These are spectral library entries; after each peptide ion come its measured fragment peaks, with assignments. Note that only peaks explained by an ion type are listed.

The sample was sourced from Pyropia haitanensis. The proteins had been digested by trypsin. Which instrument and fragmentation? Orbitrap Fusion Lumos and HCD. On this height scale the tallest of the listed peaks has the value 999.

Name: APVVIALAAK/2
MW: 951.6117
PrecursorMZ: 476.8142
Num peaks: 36
129.103 70 y1-18
130.086 39 y1-17
141.103 458 a2
147.113 102 y1
169.098 495 b2
169.134 420 int. PV-28
171.150 59 int. VV-28
185.129 46 int. IA
197.129 327 int. PV
199.143 30 int. VV
200.139 25 y2-18
218.151 131 y2
240.174 27 a3
256.166 44 int. ALA
268.167 268 b3
284.197 89 int. VIA
289.188 181 y3
296.197 141 int. PVV
298.212 46 int. IAL
327.206 67 int. ALAA
339.241 72 a4
367.236 90 b4
383.265 81 int. VVIA
397.281 63 int. VIAL
402.272 125 y4
409.282 22 int. PVVI
441.296 337 y9^2
473.310 292 y5
480.316 58 b5
551.357 26 b6
586.393 526 y6
593.401 43 int. PVVIAL
664.443 29 b7
685.461 999 y7
784.528 572 y8
881.584 81 y9
Probability: 99%

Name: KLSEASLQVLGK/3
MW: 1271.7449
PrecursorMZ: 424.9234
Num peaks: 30
129.102 396 y1-18
130.085 98 y1-17
147.113 201 y1
171.113 95 int. LG
173.129 135 int. LS-28
183.113 96 int. LS-18
186.124 156 y2-18
187.106 43 y2-17
200.140 124 int. QV-28
201.124 70 int. LS
204.134 999 y2
228.135 106 int. QV
288.122 67 int. SEA
317.220 754 y3
341.219 132 int. LQV
375.153 82 int. SEAS
398.241 62 int. QVLG
416.289 501 y4
458.263 217 b4
501.308 79 a5
511.291 87 b5-18
527.321 637 y5-17
529.302 235 b5
544.348 380 y5
588.339 135 a6
598.323 410 b6-18
616.334 517 b6
657.437 126 y6
711.418 90 b7-18
729.414 127 b7
Probability: 99%

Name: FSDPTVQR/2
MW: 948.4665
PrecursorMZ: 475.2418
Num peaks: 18
120.080 647 Imm-F
175.118 138 y1
207.112 211 a2
213.085 24 int. DP
217.097 64 b2-18
235.108 92 b2
286.148 41 y2-17
291.673 36 y5-18^2
300.676 154 y5^2
303.176 48 y2
332.124 80 b3-18
402.251 45 y3
503.297 124 y4
582.338 40 y5-18
583.329 50 y5-17
600.348 999 y5
715.372 178 y6
802.404 170 y7
Probability: 99%

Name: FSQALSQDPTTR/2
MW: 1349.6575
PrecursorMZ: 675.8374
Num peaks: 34
120.080 192 Imm-F
172.106 28 int. QA-28
175.117 44 y1
200.103 40 int. QA
207.111 90 a2
216.097 102 int. SQ
217.097 37 b2-18
235.106 59 b2
276.168 19 y2
287.135 134 int. SQA
313.187 26 int. QAL
345.157 145 b3-18
363.167 109 b3
400.220 31 int. SQAL
406.210 35 a4
417.175 21 b4-17
434.203 183 b4
456.257 39 y4-18
457.243 63 y4-17
474.268 973 y4
549.784 97 y10-18^2
572.276 17 y5-17
589.294 144 y5
700.324 47 y6-17
717.356 235 y6
786.374 32 y7-18
804.386 999 y7
899.454 25 y8-18
917.471 669 y8
971.493 27 y9-17
988.508 623 y9
1099.537 55 y10-17
1116.567 101 y10
1203.611 61 y11
Probability: 99%

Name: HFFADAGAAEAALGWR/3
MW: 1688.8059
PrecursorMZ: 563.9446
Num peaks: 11
175.120 395 y1
258.111 174 int. ADA
418.219 799 y3
531.303 517 y4
600.267 259 b5-18
602.333 999 y5
673.381 922 y6
746.337 915 b7
802.419 555 y7
817.363 951 b8
888.415 374 b9
Probability: 99%